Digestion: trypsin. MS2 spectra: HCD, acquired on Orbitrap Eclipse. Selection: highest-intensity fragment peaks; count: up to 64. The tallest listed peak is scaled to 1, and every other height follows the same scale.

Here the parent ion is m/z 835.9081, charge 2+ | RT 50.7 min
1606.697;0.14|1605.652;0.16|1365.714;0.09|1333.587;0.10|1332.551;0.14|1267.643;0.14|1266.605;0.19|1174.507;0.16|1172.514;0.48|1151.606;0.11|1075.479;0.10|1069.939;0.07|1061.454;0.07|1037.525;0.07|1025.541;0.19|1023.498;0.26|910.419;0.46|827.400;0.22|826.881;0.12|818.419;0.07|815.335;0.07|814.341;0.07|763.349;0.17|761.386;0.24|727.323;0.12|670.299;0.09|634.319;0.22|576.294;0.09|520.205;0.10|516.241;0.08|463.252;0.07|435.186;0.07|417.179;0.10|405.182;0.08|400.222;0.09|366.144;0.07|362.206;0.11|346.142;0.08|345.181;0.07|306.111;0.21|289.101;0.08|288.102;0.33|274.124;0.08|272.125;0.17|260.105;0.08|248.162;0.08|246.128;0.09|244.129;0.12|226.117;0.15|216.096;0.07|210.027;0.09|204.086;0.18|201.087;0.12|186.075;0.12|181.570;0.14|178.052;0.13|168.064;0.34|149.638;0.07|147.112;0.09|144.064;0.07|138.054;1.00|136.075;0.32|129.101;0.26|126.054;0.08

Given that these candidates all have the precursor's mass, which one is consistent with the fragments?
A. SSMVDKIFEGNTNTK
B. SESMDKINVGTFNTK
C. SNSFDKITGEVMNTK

Best fit: A
Matched b and y fragment ions: 14 for A, 3 for B and 3 for C.

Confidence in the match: 0.99
Identified fragments: {"y(1)-18": 129.101, "y(1)": 147.112, "y(2)": 248.162, "b(3)-18": 288.102, "b(3)": 306.111, "y(3)-17": 345.181, "int. MVD": 346.142, "y(3)": 362.206, "b(4)": 405.182, "y(4)": 463.252, "b(5)": 520.205, "y(6)": 634.319, "b(7)": 761.386, "y(7)": 763.349, "prec-17^2+": 827.400, "y(8)": 910.419, "y(9)": 1023.498, "y(10)": 1151.606, "y(12)": 1365.714}